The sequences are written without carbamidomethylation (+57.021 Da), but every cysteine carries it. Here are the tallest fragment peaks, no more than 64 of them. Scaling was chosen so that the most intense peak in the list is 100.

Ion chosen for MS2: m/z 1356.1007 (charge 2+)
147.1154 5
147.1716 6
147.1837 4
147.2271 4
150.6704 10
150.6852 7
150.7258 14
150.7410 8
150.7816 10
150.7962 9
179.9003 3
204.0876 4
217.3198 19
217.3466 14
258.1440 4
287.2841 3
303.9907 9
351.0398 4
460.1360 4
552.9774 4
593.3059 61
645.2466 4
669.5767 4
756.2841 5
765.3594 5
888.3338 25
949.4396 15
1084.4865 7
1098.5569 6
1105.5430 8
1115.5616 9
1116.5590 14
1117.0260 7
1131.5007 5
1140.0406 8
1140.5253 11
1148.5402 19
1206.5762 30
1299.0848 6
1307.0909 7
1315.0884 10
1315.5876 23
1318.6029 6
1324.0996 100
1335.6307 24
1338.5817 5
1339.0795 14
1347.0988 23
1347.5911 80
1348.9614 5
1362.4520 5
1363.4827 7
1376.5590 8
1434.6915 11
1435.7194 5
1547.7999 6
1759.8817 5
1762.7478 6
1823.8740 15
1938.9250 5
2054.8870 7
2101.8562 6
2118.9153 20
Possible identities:
1. NGEDQTQDM[Oxidation]ELVETRPSGDGNFQK 0.99
Theoretical neutral mass: 2710.1777 Da
Explained intensity: 64%
Backbone bonds with an ion: 14 of 23
Order taken from the database: G2-D4, Q7-D8, M9-E10, P16-S17, G18-D19, G20-Q23
What each peak is:
y1: 147.12
y5: 593.31
y7: 765.36
y9: 949.44
y10: 1105.54
y11: 1206.58
y12: 1335.63
y13: 1434.69
y14: 1547.80
y16: 1823.87
y19²⁺: 1084.49
y20²⁺: 1148.54
y23²⁺: 1299.08
b6: 645.25
b8: 888.33
b12: 1376.56
b15: 1762.75
b19: 2118.92
y2-NH3: 258.14
y12-NH3: 1318.60
b7-NH3: 756.28
b19-CH4SO: 2054.89
b19-NH3: 2101.86
prec-CH4SO²⁺: 1324.10
prec-H2O²⁺: 1347.10
prec-NH3²⁺: 1347.59

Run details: Organism of origin: Bos taurus. Sample details: material: testes parenchyma. The proteins underwent trypsin digestion. MS/MS on Q Exactive, fragmentation by HCD.